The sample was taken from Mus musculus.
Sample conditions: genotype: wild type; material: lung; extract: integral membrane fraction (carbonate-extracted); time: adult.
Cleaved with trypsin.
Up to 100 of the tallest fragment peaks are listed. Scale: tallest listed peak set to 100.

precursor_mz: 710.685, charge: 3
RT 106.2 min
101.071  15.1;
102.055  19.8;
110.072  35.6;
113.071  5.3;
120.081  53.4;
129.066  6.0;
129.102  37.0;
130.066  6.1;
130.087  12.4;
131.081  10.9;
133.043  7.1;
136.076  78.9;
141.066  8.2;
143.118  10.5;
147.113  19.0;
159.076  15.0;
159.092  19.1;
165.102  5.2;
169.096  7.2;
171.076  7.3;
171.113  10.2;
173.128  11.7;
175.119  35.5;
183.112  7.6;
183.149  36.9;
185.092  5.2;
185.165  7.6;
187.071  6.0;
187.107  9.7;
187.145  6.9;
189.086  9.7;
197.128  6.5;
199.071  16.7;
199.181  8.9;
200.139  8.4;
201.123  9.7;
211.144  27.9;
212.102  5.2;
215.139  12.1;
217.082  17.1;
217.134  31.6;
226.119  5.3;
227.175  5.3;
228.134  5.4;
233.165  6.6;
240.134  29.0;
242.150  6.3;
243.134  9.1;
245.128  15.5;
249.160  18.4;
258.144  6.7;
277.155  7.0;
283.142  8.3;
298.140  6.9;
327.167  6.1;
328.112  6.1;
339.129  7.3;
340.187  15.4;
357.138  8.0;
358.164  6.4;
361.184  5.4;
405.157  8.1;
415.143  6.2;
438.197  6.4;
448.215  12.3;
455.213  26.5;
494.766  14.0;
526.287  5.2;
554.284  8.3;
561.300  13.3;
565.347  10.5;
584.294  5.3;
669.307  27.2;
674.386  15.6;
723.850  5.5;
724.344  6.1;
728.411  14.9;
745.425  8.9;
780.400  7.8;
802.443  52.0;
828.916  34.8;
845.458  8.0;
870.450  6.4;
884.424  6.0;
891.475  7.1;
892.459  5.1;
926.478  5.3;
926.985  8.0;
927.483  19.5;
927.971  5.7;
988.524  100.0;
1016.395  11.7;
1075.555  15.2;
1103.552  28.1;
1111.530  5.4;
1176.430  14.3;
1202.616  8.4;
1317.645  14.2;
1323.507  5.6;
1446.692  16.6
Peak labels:
102.06: immonium E
131.08: a(2)
136.08: immonium Y
141.07: b(2)-H2O
159.08: b(2)
175.12: y(1)
240.13: b(3)-H2O
258.14: b(3)
327.17: b(4)-H2O
340.19: EPL internal
455.21: PLED internal
494.77: y(7)++
554.28: PLEDV internal
565.35: y(4)
669.31: PLEDVD internal
723.85: y(11)++
728.41: y(5)
828.92: y(13)++
884.42: y(14)-H2O++
891.48: y(6)
988.52: y(7)
1103.55: y(8)
1202.62: y(9)
1317.65: y(10)
1446.69: y(11)
What it could be: {"GTVSEPLEDVDPYYYVKR": "99%"}
Mods: none
Calculated mass: 2129.0317 Da
Share of listed intensity explained: 38%
Bond coverage: 12 of 17
Precursor neutral mass: 2129.033 Da
Order not shown by the fragments: G1-T2, S4-E5, P6-L7, Y15-K17